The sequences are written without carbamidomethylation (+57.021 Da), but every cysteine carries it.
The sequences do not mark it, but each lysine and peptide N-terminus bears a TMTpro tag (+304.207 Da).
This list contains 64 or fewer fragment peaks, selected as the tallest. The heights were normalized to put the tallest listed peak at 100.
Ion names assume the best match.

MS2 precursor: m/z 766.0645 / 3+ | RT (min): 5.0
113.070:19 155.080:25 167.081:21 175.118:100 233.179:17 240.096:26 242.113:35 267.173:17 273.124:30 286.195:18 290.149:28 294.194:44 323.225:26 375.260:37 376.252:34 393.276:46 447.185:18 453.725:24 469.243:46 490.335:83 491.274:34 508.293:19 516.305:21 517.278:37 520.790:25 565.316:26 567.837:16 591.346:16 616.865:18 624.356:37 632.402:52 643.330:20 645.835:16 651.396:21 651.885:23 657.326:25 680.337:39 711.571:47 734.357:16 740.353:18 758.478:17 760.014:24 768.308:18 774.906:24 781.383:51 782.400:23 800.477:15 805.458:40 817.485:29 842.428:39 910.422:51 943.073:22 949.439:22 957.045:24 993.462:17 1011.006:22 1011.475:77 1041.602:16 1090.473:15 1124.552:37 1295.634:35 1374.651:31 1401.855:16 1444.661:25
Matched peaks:
- 175.118: y(1) +R
- 290.149: y(2) +D
- 517.278: y(4) +VQ
- 680.337: y(5) +Y
- 781.383: y(6) +T
- 910.422: y(7) +E
- 1011.475: y(8) +T
- 1124.552: y(9) +L
- 1295.634: y(11) +GN
- 740.353: y(13) 2+ +PS
- 376.252: b(1) +A
- 267.173: b(2) 2+ +R[Deamidated]
- 632.402: b(3) +V
- 817.485: b(5) +AN
- 273.124: y(2)-NH3
- 993.462: y(8)-H2O
- 516.305: b(2)-NH3
- 520.790: b(8)-H2O 2+
- 242.113: int. PSG
- 469.243: int. PSGNL
Best hit: AR[Deamidated]VANPSGNLTETYVQDR
Confidence: 90%
Calculated mass: 2295.1780 Da; Error: -2.7 ppm; Explained intensity: 41%; Backbone bonds with an ion: 13 of 17; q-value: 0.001; Protein's organism: Homo sapiens; Observed mass: 2295.172 Da; Stretches of unproven order: A4-N5, P6-S7, G8-N9, V15-Q16

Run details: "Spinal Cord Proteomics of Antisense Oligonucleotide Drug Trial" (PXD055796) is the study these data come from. The specimen is from Homo sapiens. Conditions of this sample: run type: fraction series; material: spinal cord tissue; extract: high-pH reversed-phase peptide fraction; fraction: 57. Peptides were produced with trypsin as the protease. Peptides were fragmented with HCD and the spectra were recorded on Orbitrap Astral.